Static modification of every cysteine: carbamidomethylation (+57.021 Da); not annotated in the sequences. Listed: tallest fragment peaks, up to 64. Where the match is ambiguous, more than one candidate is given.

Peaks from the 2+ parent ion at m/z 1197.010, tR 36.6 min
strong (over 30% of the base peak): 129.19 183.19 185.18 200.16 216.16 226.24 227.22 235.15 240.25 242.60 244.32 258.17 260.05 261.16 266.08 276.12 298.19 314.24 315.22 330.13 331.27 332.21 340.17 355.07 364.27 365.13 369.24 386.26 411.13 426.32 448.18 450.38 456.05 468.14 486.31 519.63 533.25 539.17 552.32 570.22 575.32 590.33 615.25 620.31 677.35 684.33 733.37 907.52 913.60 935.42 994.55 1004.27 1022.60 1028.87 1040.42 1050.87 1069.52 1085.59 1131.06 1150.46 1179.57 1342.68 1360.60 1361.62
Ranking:
* AQDGAAMEMQPLKSEEGGDGDEK (confidence 0.90)
Elemental formula: C95H153N27O41S2
Calculated monoisotopic mass: 2392.0159 Da
Explained intensity: 23%
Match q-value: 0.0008
From protein: Plasma membrane calcium-transporting ATPase 1 (ATP2B1, P20020)
Protein's organism: Homo sapiens
Precursor neutral mass: 2392.005 Da
Order not shown by the fragments: A1-Q2, G4-Q10, P11-L12, K13-S14, G18-D19, G20-D21, E22-K23
Fragment matches: y_2+ at 276.12 | y_4+ at 448.18 | y_6+ at 620.31 | y_7+ at 677.35 | y_9+ at 935.42 | y_11+ at 1150.46 | y_13+ at 1360.60 | b_2+ at 200.16 | b_3+ at 315.22 | b_4-NH3+ at 355.07 | y_13+ iso1 at 1361.62

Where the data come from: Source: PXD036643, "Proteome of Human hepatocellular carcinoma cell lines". Material from Homo sapiens was analysed. Conditions of this sample: run type: fraction series; strain: HCCLM3; material: cultured cells; health: hepatocellular carcinoma; medium: DMEM with 10% fetal bovine serum; extract: whole-cell lysate tryptic peptides, high-pH reversed-phase fractionated; fraction: 1. Digestion of the proteins employed trypsin. For these measurements the instrument was Q Exactive HF and fragmentation was done by HCD. MS2 resolution: low (0.5 m/z tolerance).